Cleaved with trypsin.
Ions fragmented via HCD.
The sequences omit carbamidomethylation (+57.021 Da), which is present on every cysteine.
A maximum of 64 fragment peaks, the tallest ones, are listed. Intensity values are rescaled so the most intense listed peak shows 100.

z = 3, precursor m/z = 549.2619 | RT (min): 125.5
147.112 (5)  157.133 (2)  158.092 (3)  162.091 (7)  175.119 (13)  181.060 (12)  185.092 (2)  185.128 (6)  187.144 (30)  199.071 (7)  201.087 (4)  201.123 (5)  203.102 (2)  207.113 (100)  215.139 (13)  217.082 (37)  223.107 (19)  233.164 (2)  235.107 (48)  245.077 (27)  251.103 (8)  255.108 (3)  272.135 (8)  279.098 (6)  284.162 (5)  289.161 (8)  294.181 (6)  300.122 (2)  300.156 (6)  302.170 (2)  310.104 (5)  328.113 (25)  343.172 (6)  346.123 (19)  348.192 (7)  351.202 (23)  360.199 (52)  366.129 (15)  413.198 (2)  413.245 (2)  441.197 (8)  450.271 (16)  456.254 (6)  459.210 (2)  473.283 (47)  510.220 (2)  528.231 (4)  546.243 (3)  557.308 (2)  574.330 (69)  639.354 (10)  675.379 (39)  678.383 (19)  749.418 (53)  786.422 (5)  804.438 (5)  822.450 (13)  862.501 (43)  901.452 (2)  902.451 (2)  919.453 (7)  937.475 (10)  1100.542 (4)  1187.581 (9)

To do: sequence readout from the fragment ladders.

Precursor m/z 549.2619 at 3+ works out to 1644.764 Da neutral mass.

Start at 19.018 (water plus a proton) and follow the y series from the C-terminus:
y1 175.119: +156.101 = R
y2 289.161: +114.042 = N
y3 360.199: +71.038 = A
y4 473.283: +113.084 = L/I
y5 574.330: +101.047 = T
y6 675.379: +101.049 = T
y7 822.450: +147.071 = F
y8 937.475: +115.025 = D
y9 1100.542: +163.067 = Y
y10 1187.581: +87.039 = S
Going from the last y ion to the whole peptide (MH+): 458.19 = a gap, left open

b ions: N-terminus first, starting mass one proton (1.007):
b2 245.077: +244.070 = a gap that fits D + E, or M(+15.99) + P (order open)
b3 346.123: +101.046 = T
b4 459.210: +113.087 = L/I
b5 546.243: +87.033 = S

Sequence with mass gaps: [gap 244.070]TLSYDFTTLANR. Any L could be I.

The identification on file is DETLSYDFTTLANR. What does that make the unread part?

244.070: DE, 244.070 by calculation
Calculated mass 1644.763 Da; observed 1644.764 Da.

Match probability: 0.99
Peak annotations: 157.133 is internal LA-CO; 158.092 is y1-NH3; 175.119 is y1; 185.092 is internal TT-H2O; 185.128 is internal LA; 187.144 is internal TL-CO; 201.123 is internal LS; 203.102 is internal TT; 215.139 is internal TL; 217.082 is a2; 223.107 is internal SY-CO; 245.077 is b2; 251.103 is internal SY; 272.135 is y2-NH3; 279.098 is internal YD; 284.162 is internal TLS-H2O; 289.161 is y2; 302.170 is internal TLS; 328.113 is b3-H2O; 343.172 is y3-NH3; 346.123 is b3; 360.199 is y3; 366.129 is internal SYD; 441.197 is b4-H2O; 456.254 is y4-NH3; 459.210 is b4; 473.283 is y4; 528.231 is b5-H2O; 546.243 is b5; 557.308 is y5-NH3; 574.330 is y5; 675.379 is y6; 804.438 is y7-H2O; 822.450 is y7; 919.453 is y8-H2O; 937.475 is y8; 1100.542 is y9; 1187.581 is y10